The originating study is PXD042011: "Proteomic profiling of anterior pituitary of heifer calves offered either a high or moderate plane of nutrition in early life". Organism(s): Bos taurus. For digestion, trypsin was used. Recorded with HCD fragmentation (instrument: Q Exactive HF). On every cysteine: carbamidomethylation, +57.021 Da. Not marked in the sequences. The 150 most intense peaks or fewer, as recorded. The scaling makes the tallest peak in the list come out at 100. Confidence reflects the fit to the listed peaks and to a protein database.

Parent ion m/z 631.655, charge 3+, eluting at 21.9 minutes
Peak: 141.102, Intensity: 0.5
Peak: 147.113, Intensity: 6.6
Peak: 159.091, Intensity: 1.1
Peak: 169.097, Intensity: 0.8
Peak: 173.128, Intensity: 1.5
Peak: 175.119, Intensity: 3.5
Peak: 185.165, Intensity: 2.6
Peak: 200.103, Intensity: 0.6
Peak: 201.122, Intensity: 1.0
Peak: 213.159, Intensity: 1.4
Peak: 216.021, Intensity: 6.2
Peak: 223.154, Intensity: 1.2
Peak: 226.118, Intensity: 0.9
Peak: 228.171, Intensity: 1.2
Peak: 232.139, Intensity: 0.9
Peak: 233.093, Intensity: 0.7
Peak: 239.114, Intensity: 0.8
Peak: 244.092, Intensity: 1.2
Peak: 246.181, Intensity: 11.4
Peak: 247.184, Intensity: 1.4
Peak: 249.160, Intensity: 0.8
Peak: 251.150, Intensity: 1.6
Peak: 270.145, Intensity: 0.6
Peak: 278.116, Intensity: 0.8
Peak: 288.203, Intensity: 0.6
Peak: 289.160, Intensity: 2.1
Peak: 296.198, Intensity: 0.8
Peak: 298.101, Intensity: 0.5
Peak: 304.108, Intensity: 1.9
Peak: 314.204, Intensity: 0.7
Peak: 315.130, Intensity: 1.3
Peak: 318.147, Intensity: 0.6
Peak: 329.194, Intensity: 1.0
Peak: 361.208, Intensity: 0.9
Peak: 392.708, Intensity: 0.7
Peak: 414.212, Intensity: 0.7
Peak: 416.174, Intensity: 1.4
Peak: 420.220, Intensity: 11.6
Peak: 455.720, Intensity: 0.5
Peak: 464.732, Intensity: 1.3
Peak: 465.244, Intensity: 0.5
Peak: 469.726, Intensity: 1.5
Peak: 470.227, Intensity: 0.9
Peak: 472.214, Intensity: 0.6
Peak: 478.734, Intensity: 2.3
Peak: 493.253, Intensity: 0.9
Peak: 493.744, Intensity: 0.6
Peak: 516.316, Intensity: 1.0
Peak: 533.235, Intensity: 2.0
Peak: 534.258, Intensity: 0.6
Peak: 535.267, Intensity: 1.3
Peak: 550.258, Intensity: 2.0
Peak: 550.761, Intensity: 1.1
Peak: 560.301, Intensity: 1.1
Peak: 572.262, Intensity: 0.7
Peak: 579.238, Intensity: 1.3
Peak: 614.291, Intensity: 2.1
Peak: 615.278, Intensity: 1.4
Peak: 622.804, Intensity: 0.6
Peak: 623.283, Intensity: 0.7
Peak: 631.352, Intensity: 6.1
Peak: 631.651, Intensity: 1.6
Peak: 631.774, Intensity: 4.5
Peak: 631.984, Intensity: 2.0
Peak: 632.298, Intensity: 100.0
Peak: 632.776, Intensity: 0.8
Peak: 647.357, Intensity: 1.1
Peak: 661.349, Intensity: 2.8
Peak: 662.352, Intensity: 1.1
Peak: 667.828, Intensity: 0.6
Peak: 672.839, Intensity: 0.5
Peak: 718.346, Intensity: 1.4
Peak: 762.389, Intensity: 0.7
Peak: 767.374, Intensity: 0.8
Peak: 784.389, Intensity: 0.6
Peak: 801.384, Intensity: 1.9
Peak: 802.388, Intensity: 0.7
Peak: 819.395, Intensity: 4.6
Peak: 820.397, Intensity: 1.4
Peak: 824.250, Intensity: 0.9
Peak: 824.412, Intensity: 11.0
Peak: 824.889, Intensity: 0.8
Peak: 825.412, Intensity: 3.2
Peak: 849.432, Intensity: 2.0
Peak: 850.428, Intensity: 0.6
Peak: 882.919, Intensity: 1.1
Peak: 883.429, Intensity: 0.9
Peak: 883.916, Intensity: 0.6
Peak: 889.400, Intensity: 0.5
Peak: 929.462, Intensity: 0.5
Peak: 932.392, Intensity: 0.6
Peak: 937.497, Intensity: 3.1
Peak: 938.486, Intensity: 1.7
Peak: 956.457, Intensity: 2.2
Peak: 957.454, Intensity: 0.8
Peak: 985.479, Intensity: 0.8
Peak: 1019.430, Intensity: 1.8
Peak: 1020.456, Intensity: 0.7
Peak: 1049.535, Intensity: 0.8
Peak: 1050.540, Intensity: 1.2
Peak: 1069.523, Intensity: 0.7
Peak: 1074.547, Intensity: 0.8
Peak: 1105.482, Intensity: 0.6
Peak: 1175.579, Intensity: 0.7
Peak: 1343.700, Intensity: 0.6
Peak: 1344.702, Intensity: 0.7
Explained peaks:
- 147.113: y(1) +K
- 246.181: y(2) +V
- 361.208: y(3) +D
- 560.301: y(5) +AQ
- 661.349: y(6) +T
- 824.412: y(7) +Y
- 937.497: y(8) +I
- 1074.547: y(9) +H
- 1175.579: y(10) +T
- 1343.700: y(12) +PA
- 882.919: y(16)²⁺
- 550.258: b(5)
- 718.346: b(7) +PA
- 819.395: b(8) +T
- 956.457: b(9) +H
- 478.734: b(9)²⁺
- 1069.523: b(10) +I
- 535.267: b(10)²⁺
- 228.171: y(2)-H2O
- 169.097: b(2)-NH3
- 533.235: b(5)-NH3
- 801.384: b(8)-H2O
- 469.726: b(9)-H2O²⁺
- 631.651: parent³⁺
- 200.103: AQ internal
- 223.154: HI-CO internal
- 239.114: TH internal
- 244.092: QD internal
- 251.150: HI internal
- 270.145: PAT internal
- 315.130: AQD internal
- 414.212: HIY internal
- 416.174: TAQD internal
- 247.184: y(2) iso1
- 470.227: b(9)-H2O²⁺ iso1
- 631.984: parent³⁺ iso1
- 662.352: y(6) iso1
- 802.388: b(8)-H2O iso1
- 820.397: b(8) iso1
- 825.412: y(7) iso1
- 957.454: b(9) iso1
- 1344.702: y(12) iso1
Sequence: KGSYNPATHIYTAQDVK (confidence 0.99)
Elemental formula: C84H129N23O27 | Theoretical neutral mass: 1891.9428 Da | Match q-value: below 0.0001 | Source protein: Beta-hexosaminidase subunit alpha (HEXA, Q0V8R6) | Position in protein: 224-240 | Observed mass: 1891.943 Da